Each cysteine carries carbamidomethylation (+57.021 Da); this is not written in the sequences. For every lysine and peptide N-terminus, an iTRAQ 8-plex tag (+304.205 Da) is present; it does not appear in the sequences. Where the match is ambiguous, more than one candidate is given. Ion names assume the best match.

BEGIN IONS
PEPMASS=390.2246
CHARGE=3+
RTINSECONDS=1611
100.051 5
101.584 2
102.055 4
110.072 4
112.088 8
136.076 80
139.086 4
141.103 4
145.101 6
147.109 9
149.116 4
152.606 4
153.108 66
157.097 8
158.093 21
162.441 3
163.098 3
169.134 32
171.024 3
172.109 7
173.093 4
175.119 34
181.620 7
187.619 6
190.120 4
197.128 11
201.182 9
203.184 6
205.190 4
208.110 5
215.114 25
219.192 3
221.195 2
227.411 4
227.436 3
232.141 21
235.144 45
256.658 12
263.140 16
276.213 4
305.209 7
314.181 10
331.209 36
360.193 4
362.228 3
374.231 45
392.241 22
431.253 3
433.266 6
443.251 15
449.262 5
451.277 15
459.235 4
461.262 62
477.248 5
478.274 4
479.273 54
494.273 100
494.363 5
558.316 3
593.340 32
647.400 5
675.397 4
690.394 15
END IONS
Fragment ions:
- 175.119: y1
- 232.141: y2
- 331.209: y3
- 494.273: y4
- 593.340: y5
- 690.394: y6
- 392.241: b1
- 479.273: b2
- 675.397: b4
- 158.093: y1-NH3
- 215.114: y2-NH3
- 314.181: y3-NH3
- 477.248: y4-NH3
- 461.262: b2-H2O
- 558.316: b3-H2O
- 451.277: a2
- 647.400: a4
- 157.097: int. VG
- 169.134: int. PV-CO
- 197.128: int. PV
- 235.144: int. VY-CO
- 263.140: int. VY
- 360.193: int. PVY
- 112.088: R-NH3 immonium
- 136.076: Y immonium
Candidate sequences:
* SSPVYVGR	firm, 99%
PTMs: only the fixed ones; Elemental formula: C45[13C]7H85N14[15N]O15; Mass error: -3.0 ppm; Explained intensity: 69%; Order not shown by the fragments: none

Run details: Organism(s): Capra hircus. Sample details: strain: Anhui white goat; material: ovary; itraq mix: prepubertal and pubertal ovaries. Proteolysis was carried out with trypsin. Recorded on Q Exactive HF.